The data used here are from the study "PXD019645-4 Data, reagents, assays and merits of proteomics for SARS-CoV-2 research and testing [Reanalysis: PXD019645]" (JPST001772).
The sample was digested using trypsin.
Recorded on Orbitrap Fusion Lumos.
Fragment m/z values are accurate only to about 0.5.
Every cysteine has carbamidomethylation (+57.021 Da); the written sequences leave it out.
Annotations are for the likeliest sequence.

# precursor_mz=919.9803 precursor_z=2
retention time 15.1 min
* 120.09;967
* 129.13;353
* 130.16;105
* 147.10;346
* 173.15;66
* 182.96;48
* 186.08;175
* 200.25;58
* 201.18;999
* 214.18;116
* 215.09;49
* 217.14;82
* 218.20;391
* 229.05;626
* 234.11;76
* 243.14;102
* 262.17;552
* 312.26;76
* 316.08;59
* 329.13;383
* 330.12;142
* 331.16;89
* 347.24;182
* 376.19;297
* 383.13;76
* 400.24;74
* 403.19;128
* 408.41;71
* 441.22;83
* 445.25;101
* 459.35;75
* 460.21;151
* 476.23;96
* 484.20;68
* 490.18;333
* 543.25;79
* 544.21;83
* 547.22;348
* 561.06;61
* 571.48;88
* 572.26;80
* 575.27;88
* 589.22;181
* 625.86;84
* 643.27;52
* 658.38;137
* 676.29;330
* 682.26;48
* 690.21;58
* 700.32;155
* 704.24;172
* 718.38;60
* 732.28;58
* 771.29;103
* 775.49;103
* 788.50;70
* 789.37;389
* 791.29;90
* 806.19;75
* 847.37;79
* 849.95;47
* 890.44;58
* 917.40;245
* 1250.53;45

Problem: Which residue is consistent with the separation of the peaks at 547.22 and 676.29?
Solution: Observed difference: 129.07. Matching residue: glutamate (E). Residue mass: 129.04.

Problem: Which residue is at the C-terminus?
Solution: Residue: lysine (K).

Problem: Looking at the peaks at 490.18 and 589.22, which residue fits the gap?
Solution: Gap of 99.04 observed, consistent with residue mass 99.07 for valine (V).

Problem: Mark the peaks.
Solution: 147.10 -> y1; 218.20 -> y2; 347.24 -> y3; 460.21 -> y4; 547.22 -> y5; 676.29 -> y6; 789.37 -> y7; 917.40 -> y8; 459.35 -> y8++; 1250.53 -> y11; 625.86 -> y11++; 732.28 -> y13++; 229.05 -> b2; 376.19 -> b3; 490.18 -> b4; 589.22 -> b5; 704.24 -> b6; 775.49 -> b7; 129.13 -> y1-H2O; 329.13 -> y3-H2O; 658.38 -> y6-H2O; 771.29 -> y7-H2O; 201.18 -> a2; 120.09 -> Imm-F

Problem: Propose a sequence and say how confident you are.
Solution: DLFNVDAFKLESLEAK
ID confidence: very high

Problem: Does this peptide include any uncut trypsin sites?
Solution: 1 missed: after K9.

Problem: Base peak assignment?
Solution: For m/z 201.18, the assignment is a2: the first 2 residues (DL), charge 1+, minus CO.